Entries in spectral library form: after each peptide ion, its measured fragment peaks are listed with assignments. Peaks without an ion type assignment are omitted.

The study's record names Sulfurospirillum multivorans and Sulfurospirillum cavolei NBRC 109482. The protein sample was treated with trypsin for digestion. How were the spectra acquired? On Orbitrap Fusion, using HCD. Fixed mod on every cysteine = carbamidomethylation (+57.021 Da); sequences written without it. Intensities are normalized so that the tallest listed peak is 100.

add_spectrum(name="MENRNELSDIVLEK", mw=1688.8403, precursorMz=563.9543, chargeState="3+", peakList={129.1024: (28, "y1-H2O+"), 130.0864: (14, "y1-NH3+"), 147.1129: (33, "y1+"), 185.1651: (15, "internal IV-CO"), 201.1235: (9, "internal LS"), 203.0664: (5, "internal SD"), 213.1599: (16, "internal IV"), 229.1184: (6, "internal DI"), 233.0956: (35, "a2+"), 243.1341: (9, "internal EL"), 258.1449: (25, "y2-H2O+"), 261.0905: (22, "b2+"), 276.1555: (33, "y2+"), 316.1505: (21, "internal LSD"), 323.1423: (5, "b5++"), 328.1868: (8, "internal DIV"), 379.1501: (6, "b6-NH3++"), 387.6638: (36, "b6++"), 389.2397: (55, "y3+"), 415.2190: (23, "internal SDIV"), 444.2059: (6, "b7++"), 488.3085: (40, "y4+"), 514.2375: (20, "internal ENRN"), 531.2354: (6, "b4+"), 545.2363: (8, "b9++"), 601.3931: (29, "y5+"), 645.2787: (16, "b5+"), 706.8784: (6, "y12-NH3++"), 715.3873: (44, "y12++"), 716.4204: (29, "y6+"), 746.3265: (17, "a6+"), 757.2951: (8, "b6-NH3+"), 770.9041: (13, "y13-H2O++"), 774.3214: (99, "b6+"), 779.9087: (54, "y13++"), 803.4523: (100, "y7+"), 887.4055: (14, "b7+"), 916.5366: (12, "y8+"), 1089.4648: (18, "b9+")})
ID confidence: almost certain, 99%

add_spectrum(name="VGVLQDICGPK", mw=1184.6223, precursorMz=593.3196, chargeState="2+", peakList={129.1024: (15, "a2+"), 147.1130: (3, "y1+"), 157.0973: (27, "b2+"), 185.1651: (13, "internal VL-CO"), 213.1599: (7, "internal VL"), 226.1552: (3, "y2-H2O+"), 242.1502: (13, "internal LQ"), 244.1658: (8, "y2+"), 256.1658: (58, "b3+"), 270.1814: (7, "internal GVL"), 301.1873: (23, "y3+"), 341.2550: (11, "a4+"), 357.1772: (7, "internal LQD"), 369.2499: (6, "b4+"), 400.1925: (5, "y7-H2O++"), 409.1977: (4, "y7++"), 457.2268: (4, "y8-NH3++"), 461.2185: (31, "y4+"), 465.7400: (12, "y8++"), 574.3030: (27, "y5+"), 584.3146: (3, "p-H2O++"), 689.3304: (74, "y6+"), 799.3789: (8, "y7-H2O+"), 800.3621: (30, "y7-NH3+"), 817.3893: (100, "y7+"), 913.4477: (3, "y8-NH3+"), 930.4733: (99, "y8+"), 1029.5421: (10, "y9+"), 1086.5631: (33, "y10+")})
ID confidence: almost certain, 99%

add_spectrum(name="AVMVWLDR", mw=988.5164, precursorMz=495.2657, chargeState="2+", peakList={143.1180: (69, "a2+"), 158.0926: (2, "y1-NH3+"), 159.0918: (7, "W immonium"), 171.1129: (41, "b2+"), 175.1190: (27, "y1+"), 203.1214: (33, "internal VM-CO"), 231.1163: (11, "internal VM"), 272.1759: (3, "internal WL-CO"), 273.1194: (3, "y2-NH3+"), 286.1551: (3, "y4-H2O++"), 286.6451: (3, "y4-NH3++"), 290.1460: (6, "y2+"), 295.1583: (1, "y4++"), 300.1708: (2, "internal WL"), 302.1534: (19, "b3+"), 344.6925: (1, "y5++"), 373.2271: (2, "a4+"), 386.2031: (4, "y3-NH3+"), 401.2219: (2, "b4+"), 403.2303: (17, "y3+"), 415.1969: (1, "internal WLD"), 417.1959: (4, "internal MVW"), 572.2838: (5, "y4-NH3+"), 589.3102: (100, "y4+"), 671.3518: (1, "y5-NH3+"), 688.3789: (61, "y5+"), 802.3927: (1, "y6-NH3+"), 819.4197: (97, "y6+"), 918.4885: (2, "y7+")})
ID confidence: almost certain, 99%